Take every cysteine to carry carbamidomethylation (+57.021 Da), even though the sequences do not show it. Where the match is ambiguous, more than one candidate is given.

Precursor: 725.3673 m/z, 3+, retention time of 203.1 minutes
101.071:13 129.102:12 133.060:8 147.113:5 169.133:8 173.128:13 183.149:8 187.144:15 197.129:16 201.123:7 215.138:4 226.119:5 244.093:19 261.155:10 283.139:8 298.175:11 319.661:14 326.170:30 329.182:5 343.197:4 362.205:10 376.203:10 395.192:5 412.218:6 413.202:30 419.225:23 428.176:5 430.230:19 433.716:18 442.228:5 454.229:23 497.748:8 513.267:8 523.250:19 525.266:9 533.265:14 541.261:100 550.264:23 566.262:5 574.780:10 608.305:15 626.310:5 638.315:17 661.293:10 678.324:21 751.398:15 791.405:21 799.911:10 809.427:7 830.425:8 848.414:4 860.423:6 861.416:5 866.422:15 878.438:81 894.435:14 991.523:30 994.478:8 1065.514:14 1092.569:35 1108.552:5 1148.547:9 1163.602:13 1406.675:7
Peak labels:
y8 878.438
y10 1092.569
internal-PLD 326.170
y9 991.523
y5 550.264
internal-DQPL 454.229
y4 419.225
y6 678.324
y7 791.405
imm(Q) 101.071
y11 1163.602
a1 129.102
y3 362.205
y6-NH3 661.293
y2 261.155
y15-H2O++ 799.911
internal-PLDQA 525.266
y8-H2O 860.423
internal-SLQ 329.182
y1 147.113
y8-NH3 861.416
internal-PLDQAT 626.310
Best hit: [Carbamyl]-LGTDQPLDQATISLQMGTNK (high)
Modifications: carbamylation on the N-terminus | Elemental formula: C90H152N26O34S | Monoisotopic mass: 2173.0685 Da | Intensity explained: 42% | Protein match: Calponin-1 (CNN1, P51911) | Position in protein: 193-212 | Protein's organism: Homo sapiens | Stretches of unproven order: L1-Q9

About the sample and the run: The biological material was derived from Homo sapiens. enzyme=trypsin. The method of fragmentation was HCD.